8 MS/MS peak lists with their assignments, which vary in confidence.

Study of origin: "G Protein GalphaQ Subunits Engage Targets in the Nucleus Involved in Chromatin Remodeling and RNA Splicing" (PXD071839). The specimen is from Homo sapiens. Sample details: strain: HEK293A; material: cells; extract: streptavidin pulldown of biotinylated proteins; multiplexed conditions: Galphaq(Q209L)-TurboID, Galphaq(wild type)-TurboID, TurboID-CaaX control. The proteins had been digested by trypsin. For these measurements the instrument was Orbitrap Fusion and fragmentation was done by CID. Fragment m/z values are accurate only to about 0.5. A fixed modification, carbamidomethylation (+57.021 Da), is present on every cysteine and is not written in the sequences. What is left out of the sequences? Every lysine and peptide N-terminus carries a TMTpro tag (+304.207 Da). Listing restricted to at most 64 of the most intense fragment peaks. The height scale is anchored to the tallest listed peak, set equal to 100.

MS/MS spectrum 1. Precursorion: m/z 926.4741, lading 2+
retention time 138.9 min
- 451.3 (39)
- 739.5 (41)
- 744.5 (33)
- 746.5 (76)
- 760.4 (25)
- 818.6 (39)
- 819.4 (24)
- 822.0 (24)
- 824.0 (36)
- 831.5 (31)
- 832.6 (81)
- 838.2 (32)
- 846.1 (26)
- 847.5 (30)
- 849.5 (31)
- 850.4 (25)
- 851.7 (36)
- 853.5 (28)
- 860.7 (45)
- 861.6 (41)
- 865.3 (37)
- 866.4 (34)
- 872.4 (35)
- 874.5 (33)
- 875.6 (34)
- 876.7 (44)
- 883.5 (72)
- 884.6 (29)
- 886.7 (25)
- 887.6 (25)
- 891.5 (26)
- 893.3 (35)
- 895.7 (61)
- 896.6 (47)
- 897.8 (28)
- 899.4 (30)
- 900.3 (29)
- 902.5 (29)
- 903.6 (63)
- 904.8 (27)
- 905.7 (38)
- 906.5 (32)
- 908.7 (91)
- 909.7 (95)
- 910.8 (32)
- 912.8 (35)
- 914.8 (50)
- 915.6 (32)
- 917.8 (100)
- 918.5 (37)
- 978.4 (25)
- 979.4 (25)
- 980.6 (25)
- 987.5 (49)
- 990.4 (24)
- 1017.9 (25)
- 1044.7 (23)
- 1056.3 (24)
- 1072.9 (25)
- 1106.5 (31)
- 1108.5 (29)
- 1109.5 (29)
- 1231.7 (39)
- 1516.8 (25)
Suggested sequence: LQTVQLDEDMQDL (90%)
Chemical formula: C72[13C]7H131N17[15N]2O29S
Precursor error: +4.3 ppm
Order not shown by the fragments: L1-V4, D7-E8, D9-L13
What each peak is: [(865.3, "y(7)"), (978.4, "y(8)"), (1106.5, "y(9)"), (746.5, "b(4)"), (874.5, "b(5)"), (987.5, "b(6)"), (1231.7, "b(8)"), (917.8, "parent-H2O²⁺")]

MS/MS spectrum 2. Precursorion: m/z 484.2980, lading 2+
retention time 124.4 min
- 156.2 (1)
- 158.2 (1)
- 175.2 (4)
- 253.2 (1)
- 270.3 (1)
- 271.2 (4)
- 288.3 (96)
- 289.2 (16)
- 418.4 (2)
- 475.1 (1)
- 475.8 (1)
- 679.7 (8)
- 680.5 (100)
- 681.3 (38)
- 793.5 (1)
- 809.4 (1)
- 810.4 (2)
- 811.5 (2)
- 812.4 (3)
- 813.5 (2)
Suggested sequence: not identified

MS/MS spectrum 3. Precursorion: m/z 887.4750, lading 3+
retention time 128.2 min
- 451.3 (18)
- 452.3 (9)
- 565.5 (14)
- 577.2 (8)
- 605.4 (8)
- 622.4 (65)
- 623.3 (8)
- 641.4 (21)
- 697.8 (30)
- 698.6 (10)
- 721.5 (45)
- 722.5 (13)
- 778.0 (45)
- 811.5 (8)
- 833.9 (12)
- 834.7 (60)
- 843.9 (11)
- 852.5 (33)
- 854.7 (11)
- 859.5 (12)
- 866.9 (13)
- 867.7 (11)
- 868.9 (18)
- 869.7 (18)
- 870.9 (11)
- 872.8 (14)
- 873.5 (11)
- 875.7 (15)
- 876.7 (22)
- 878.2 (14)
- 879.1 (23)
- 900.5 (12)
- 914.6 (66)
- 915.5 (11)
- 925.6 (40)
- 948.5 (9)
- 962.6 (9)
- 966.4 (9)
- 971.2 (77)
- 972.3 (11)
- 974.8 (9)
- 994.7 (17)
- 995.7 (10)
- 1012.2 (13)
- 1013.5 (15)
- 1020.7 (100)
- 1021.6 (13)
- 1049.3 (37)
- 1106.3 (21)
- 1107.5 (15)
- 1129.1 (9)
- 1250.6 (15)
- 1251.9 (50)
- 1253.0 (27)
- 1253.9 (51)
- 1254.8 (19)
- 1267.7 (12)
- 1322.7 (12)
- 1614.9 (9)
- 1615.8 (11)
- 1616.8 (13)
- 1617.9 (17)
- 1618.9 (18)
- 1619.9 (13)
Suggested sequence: unidentified

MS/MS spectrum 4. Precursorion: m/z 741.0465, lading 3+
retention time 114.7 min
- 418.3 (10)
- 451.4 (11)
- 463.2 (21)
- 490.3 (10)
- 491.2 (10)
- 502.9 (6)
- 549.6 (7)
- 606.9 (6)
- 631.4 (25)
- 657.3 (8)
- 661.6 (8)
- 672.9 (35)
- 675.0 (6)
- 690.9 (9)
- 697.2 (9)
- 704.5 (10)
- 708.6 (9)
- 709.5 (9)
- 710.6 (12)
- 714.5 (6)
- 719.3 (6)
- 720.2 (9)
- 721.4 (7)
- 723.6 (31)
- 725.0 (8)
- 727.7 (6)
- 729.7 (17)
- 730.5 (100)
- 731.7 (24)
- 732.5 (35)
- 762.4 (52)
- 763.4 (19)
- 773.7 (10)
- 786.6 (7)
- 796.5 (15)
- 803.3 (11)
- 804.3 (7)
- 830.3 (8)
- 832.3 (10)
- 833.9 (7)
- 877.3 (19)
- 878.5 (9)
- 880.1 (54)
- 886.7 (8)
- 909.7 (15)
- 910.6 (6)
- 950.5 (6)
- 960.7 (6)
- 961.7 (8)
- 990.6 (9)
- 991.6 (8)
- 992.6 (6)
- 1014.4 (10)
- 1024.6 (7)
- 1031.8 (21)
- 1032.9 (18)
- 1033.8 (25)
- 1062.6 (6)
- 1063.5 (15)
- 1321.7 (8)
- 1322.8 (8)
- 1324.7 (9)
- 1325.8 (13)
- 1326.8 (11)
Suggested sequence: VTGGLLDRLDDSPDQCR (95%)
Chemical formula: C85[13C]7H154N26[15N]2O33S
Precursor error: +2.1 ppm
Order not shown by the fragments: T2-G3, G4-L5, L6-D7, R8-D10, S12-D14, Q15-R17
What each peak is: [(463.2, "y(3)"), (762.4, "y(6)"), (877.3, "y(7)"), (631.4, "y(10)²⁺"), (830.3, "y(14)²⁺"), (909.7, "y(16)²⁺"), (732.5, "b(5)"), (960.7, "b(7)"), (672.9, "b(10)²⁺"), (730.5, "b(11)²⁺"), (880.1, "b(14)²⁺"), (657.3, "y(5)-H2O"), (714.5, "b(5)-H2O"), (721.4, "b(11)-H2O²⁺"), (704.5, "a(5)"), (763.4, "y(6) iso1"), (878.5, "y(7) iso1")]

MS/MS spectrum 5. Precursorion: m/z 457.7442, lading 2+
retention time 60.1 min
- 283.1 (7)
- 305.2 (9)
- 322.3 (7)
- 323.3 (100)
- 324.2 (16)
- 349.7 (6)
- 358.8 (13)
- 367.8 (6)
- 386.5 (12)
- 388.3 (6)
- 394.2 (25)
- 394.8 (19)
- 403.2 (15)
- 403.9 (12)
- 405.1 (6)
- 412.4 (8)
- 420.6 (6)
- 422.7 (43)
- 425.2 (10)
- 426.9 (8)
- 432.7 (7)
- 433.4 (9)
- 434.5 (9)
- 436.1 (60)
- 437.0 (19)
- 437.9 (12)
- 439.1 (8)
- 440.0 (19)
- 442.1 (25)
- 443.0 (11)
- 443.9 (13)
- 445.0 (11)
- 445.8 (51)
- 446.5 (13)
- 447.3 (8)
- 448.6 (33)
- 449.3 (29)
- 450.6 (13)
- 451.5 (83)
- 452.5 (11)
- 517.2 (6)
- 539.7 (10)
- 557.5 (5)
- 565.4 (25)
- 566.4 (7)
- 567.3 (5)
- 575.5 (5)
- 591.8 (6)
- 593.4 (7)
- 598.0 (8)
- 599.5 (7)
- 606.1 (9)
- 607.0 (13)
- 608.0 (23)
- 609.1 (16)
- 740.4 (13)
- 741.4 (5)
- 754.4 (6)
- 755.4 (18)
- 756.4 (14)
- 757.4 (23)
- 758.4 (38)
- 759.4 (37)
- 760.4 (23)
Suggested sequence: no confident match

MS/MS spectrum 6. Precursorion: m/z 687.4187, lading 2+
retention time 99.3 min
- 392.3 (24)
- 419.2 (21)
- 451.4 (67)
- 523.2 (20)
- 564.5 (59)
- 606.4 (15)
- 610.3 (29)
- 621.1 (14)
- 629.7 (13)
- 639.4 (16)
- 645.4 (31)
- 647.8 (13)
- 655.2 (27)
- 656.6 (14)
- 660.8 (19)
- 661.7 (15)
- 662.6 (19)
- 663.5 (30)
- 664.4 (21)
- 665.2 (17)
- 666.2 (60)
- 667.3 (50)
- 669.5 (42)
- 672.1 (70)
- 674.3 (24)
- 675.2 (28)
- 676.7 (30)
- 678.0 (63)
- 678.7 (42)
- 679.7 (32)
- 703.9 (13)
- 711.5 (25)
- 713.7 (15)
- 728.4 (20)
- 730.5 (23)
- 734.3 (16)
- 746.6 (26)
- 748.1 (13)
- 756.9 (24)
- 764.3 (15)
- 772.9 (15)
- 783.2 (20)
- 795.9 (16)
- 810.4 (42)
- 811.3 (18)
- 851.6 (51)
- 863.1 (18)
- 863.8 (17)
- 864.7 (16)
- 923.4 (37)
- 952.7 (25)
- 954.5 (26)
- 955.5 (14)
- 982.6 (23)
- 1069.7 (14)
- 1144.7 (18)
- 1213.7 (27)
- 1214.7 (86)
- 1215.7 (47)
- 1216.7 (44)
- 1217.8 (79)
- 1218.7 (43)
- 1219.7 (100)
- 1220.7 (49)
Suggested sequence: SMSTVLK (60%) / SMSTVIK (25%)
What each peak is, taking the likeliest candidate: [(451.4, "y(1)"), (564.5, "y(2)"), (663.5, "y(3)"), (851.6, "y(5)"), (982.6, "y(6)"), (392.3, "b(1)"), (523.2, "b(2)"), (610.3, "b(3)"), (711.5, "b(4)"), (810.4, "b(5)"), (923.4, "b(6)"), (645.4, "y(3)-H2O"), (746.6, "y(4)-H2O"), (678.7, "parent-H2O²⁺"), (811.3, "b(5) iso1")]

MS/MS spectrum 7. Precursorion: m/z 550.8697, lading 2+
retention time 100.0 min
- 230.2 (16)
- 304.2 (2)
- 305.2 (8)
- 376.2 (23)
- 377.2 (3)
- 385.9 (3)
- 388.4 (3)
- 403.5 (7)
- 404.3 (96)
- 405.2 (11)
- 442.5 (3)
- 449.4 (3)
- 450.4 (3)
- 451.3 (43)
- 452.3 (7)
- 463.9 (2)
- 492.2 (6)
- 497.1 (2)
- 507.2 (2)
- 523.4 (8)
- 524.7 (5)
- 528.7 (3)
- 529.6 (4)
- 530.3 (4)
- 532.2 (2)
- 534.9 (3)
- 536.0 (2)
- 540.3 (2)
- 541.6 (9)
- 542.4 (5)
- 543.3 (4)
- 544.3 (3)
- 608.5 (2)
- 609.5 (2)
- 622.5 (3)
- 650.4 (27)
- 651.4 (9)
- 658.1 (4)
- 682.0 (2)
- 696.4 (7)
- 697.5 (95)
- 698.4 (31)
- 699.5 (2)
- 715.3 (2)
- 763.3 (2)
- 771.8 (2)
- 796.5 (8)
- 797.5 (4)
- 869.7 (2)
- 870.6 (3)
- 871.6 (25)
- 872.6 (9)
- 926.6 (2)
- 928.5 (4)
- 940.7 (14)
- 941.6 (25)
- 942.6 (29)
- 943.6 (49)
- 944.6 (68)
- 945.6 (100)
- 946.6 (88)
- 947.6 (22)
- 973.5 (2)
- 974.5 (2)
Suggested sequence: unassigned

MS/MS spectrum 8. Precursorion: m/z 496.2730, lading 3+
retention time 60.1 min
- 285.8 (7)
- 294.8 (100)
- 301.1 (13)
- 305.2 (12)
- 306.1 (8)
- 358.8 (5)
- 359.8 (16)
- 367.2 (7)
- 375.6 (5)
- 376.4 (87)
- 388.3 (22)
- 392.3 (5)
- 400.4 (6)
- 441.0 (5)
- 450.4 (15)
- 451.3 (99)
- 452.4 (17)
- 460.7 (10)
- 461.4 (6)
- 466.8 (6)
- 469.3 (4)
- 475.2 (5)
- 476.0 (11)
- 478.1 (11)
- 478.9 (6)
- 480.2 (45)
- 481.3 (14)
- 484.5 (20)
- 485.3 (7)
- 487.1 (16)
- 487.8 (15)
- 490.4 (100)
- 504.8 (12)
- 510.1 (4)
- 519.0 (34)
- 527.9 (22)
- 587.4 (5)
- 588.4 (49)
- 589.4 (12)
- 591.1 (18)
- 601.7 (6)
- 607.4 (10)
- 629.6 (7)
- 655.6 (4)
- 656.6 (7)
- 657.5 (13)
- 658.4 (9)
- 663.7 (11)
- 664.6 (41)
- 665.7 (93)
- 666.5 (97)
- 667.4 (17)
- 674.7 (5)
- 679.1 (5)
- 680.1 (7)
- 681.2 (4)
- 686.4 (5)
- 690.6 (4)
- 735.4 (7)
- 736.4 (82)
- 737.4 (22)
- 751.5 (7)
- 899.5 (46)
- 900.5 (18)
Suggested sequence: SNTEYHK (65%)
What each peak is: [(451.3, "y(1)"), (588.4, "y(2)"), (751.5, "y(3)"), (376.4, "y(3)²⁺"), (392.3, "b(1)"), (607.4, "b(3)"), (736.4, "b(4)"), (899.5, "b(5)"), (450.4, "b(5)²⁺"), (519.0, "b(6)²⁺"), (359.8, "b(4)-H2O²⁺"), (490.4, "parent-H2O³⁺"), (452.4, "y(1) iso1"), (737.4, "b(4) iso1"), (900.5, "b(5) iso1")]